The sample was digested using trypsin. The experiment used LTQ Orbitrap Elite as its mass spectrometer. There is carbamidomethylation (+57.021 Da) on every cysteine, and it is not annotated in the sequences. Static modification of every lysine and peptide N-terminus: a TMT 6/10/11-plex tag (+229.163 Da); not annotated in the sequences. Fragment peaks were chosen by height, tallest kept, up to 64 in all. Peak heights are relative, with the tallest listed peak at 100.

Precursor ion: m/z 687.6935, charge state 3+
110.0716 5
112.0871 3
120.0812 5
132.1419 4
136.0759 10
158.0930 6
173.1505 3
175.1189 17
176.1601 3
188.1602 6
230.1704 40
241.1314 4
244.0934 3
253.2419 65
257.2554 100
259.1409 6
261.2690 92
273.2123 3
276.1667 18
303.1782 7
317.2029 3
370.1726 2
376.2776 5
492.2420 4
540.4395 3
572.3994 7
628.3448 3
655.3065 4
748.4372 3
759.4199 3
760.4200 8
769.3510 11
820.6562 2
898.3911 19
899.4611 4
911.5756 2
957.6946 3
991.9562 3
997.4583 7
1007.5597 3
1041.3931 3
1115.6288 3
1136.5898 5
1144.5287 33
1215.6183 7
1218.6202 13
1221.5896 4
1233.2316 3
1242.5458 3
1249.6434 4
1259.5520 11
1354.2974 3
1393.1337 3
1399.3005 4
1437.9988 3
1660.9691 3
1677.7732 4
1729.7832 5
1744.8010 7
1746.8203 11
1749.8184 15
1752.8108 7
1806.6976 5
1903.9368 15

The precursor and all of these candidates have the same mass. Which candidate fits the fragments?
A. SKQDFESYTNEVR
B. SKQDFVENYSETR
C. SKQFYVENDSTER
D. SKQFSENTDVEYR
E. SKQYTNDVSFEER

B

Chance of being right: 99%
Peak annotations: imm R-17 (112.0871), imm F (120.0812), imm Y (136.0759), y1-17 (158.0930), y1 (175.1189), cleaved tag (230.1704), y2-17 (259.1409), y2 (276.1667), b1 (317.2029), y4 (492.2420), y5 (655.3065), y6 (769.3510), y7 (898.3911), y8 (997.4583), y9 (1144.5287), y10 (1259.5520)